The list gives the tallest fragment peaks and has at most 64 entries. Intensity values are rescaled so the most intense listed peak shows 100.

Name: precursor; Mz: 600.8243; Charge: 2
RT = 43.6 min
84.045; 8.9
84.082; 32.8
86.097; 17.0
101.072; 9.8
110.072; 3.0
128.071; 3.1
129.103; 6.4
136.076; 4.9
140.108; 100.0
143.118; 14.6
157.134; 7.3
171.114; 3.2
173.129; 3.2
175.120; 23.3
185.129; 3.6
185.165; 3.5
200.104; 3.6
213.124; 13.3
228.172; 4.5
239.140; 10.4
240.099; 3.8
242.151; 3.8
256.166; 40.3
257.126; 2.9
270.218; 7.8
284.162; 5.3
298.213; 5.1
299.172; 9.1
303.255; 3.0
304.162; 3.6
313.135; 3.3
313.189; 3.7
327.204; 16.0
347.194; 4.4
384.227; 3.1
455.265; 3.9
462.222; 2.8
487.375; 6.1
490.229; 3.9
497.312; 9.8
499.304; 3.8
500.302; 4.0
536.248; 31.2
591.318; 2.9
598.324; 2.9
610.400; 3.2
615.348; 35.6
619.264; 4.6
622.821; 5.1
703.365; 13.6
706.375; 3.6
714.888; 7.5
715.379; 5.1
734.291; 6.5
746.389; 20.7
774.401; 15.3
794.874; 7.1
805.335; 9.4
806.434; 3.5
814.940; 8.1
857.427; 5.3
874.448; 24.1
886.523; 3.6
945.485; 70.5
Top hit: AK[Propionyl]AQMPTIER
Confidence: 90%
Also possible: -
PTMs: propionylation on K2; Molecular formula: C51H89N15O16S; Calculated monoisotopic mass: 1199.6332 Da; Cleavages seen: 6 of 9; Neutral mass: 1199.634 Da
What each peak is:
84.045	imm. E-H2O
86.097	imm. L/I
101.072	imm. Q
175.120	y1
200.104	int AQ
228.172	a2
239.140	b2-NH3
256.166	b2
299.172	y5-H2O++
304.162	y2
327.204	b3
384.227	int K[Propionyl]AQ
455.265	b4
598.324	y5-NH3
615.348	y5
746.389	y6
857.427	y7-NH3
874.448	y7
945.485	y8

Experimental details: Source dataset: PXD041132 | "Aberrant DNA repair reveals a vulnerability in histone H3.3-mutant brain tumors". Taxon: Homo sapiens. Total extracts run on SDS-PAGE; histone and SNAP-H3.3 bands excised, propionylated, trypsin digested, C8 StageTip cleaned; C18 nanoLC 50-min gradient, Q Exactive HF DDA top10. Sample conditions: strain: U2OS; material: cells (histone gel bands from total extract). Digest: trypsin. Instrument used: Q Exactive HF. Fragmentation used: HCD.